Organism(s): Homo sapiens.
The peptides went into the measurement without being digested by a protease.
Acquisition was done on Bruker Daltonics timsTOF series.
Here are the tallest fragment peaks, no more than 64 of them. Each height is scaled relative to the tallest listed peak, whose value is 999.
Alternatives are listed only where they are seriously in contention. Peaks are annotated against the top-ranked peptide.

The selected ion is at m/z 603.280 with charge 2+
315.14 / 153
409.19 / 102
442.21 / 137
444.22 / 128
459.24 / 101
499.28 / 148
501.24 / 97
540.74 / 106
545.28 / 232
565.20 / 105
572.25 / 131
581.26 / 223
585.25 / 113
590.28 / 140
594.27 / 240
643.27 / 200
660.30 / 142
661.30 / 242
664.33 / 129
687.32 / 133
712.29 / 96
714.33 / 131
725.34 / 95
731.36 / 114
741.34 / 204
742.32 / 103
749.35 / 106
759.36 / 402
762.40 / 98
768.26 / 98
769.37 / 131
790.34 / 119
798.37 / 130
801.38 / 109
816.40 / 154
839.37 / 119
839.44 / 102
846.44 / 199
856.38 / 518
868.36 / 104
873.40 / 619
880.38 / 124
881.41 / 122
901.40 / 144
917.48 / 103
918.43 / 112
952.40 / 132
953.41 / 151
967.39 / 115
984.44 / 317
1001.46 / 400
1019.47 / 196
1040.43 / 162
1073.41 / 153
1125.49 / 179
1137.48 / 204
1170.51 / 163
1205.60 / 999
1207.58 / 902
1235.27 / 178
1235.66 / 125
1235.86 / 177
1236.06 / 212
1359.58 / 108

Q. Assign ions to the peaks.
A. 661.30 [y5], 790.34 [y6], 918.43 [y7], 1019.47 [y8], 545.28 [b4], 660.30 [b5], 759.36 [b6], 873.40 [b7], 1001.46 [b8], 501.24 [b8^2], 901.40 [y7-NH3], 643.27 [b5-NH3], 741.34 [b6-H2O], 742.32 [b6-NH3], 856.38 [b7-NH3], 984.44 [b8-NH3], 731.36 [a6], 594.27 [precursor-H2O^2]

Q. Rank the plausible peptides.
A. WTKEDVNQW - secure

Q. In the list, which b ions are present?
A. b4, b5, b6, b7 and b8.